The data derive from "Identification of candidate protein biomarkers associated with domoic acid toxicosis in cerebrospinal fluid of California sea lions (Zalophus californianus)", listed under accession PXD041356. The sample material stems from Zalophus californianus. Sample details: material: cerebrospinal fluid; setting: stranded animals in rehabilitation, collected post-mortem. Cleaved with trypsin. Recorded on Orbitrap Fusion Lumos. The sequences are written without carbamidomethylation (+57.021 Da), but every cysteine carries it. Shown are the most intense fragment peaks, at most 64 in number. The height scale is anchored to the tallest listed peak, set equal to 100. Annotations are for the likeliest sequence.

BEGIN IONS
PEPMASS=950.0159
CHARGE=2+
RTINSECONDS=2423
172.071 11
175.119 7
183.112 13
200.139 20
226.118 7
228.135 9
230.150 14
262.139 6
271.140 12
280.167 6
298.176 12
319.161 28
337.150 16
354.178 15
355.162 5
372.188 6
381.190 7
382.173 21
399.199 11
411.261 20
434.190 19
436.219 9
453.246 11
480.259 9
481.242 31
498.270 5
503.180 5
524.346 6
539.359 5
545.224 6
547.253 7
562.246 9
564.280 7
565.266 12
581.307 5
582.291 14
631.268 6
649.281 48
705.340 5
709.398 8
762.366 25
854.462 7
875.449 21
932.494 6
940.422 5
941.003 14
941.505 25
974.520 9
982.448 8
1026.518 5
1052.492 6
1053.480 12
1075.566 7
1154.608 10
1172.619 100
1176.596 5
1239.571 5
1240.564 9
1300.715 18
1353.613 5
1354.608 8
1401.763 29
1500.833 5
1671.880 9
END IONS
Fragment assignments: 1172.619 [y(11)], 649.281 [y(6)], 481.242 [b(5)-NH3], 1401.763 [y(13)], 319.161 [y(3)], 762.366 [y(7)], 941.505 [p-NH3++], 875.449 [y(8)], 382.173 [b(4)-NH3], 200.139 [a(2)], 411.261 [int. PTVI], 434.190 [y(4)], 1300.715 [y(12)], 230.150 [int. TK], 582.291 [b(6)-NH3], 941.003 [p-H2O++], 298.176 [int. PTV], 271.140 [int. VGN], 399.199 [b(4)], 172.071 [int. GN], 1154.608 [y(11)-H2O], 228.135 [b(2)], 562.246 [y(5)], 480.259 [b(5)-H2O], 974.520 [y(9)], 709.398 [b(7)-H2O], 381.190 [b(4)-H2O], 1075.566 [y(10)], 524.346 [int. PTVII], 262.139 [y(2)], 372.188 [int. GNVT], 545.224 [y(5)-NH3], 280.167 [int. PTV-H2O], 631.268 [y(6)-H2O], 581.307 [b(6)-H2O], 498.270 [b(5)], 1500.833 [y(14)]
Hits:
1) QVGNVTKPTVIISQDGDK (confidence 99%)
Calculated monoisotopic mass: 1898.0109 Da; Error: +3.3 ppm; Share of listed intensity explained: 74%; Bonds covered: 14 of 17; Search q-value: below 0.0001; Protein's organism: Zalophus californianus; Residues whose order the peaks leave open: Q1-V2, G3-N4, D17-K18